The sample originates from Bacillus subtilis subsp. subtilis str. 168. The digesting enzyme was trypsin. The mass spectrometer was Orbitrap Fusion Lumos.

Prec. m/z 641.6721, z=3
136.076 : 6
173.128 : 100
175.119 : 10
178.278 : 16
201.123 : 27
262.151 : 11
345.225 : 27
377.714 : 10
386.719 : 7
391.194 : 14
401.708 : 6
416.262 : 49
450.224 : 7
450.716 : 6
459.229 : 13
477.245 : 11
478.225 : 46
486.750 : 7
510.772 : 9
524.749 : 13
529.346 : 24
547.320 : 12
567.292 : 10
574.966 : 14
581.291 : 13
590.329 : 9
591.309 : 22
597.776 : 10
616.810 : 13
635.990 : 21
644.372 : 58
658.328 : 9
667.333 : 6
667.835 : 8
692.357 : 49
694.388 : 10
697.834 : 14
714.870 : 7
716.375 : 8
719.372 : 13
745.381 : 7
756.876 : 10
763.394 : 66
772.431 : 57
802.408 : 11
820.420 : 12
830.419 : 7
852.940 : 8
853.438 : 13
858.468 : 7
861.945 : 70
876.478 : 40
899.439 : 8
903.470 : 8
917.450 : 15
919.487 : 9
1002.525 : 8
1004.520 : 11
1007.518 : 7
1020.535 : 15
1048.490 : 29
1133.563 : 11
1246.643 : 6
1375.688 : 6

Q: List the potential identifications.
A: SIPLHEIETMQDIAGLR
Conf.: 99%

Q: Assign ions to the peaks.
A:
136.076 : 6 [n/a]
173.128 : 100 [a2]
175.119 : 10 [y1]
178.278 : 16 [n/a]
201.123 : 27 [b2]
262.151 : 11 [n/a]
345.225 : 27 [y3]
377.714 : 10 [y7-H2O 2+]
386.719 : 7 [y7 2+]
391.194 : 14 [n/a]
401.708 : 6 [n/a]
416.262 : 49 [y4]
450.224 : 7 [n/a]
450.716 : 6 [n/a]
459.229 : 13 [n/a]
477.245 : 11 [int. PLHE]
478.225 : 46 [n/a]
486.750 : 7 [n/a]
510.772 : 9 [b9 2+]
524.749 : 13 [n/a]
529.346 : 24 [y5]
547.320 : 12 [n/a]
567.292 : 10 [n/a]
574.966 : 14 [y15 3+]
581.291 : 13 [n/a]
590.329 : 9 [int. PLHEI]
591.309 : 22 [n/a]
597.776 : 10 [n/a]
616.810 : 13 [n/a]
635.990 : 21 [precursor-NH3 3+]
644.372 : 58 [y6]
658.328 : 9 [n/a]
667.333 : 6 [n/a]
667.835 : 8 [n/a]
692.357 : 49 [n/a]
694.388 : 10 [n/a]
697.834 : 14 [b12 2+]
714.870 : 7 [n/a]
716.375 : 8 [n/a]
719.372 : 13 [int. PLHEIE]
745.381 : 7 [n/a]
756.876 : 10 [y13 2+]
763.394 : 66 [n/a]
772.431 : 57 [y7]
802.408 : 11 [n/a]
820.420 : 12 [n/a]
830.419 : 7 [n/a]
852.940 : 8 [y15-H2O 2+]
853.438 : 13 [y15-NH3 2+]
858.468 : 7 [n/a]
861.945 : 70 [y15 2+]
876.478 : 40 [n/a]
899.439 : 8 [n/a]
903.470 : 8 [y8]
917.450 : 15 [n/a]
919.487 : 9 [b8]
1002.525 : 8 [b9-H2O]
1004.520 : 11 [y9]
1007.518 : 7 [n/a]
1020.535 : 15 [b9]
1048.490 : 29 [n/a]
1133.563 : 11 [y10]
1246.643 : 6 [y11]
1375.688 : 6 [y12]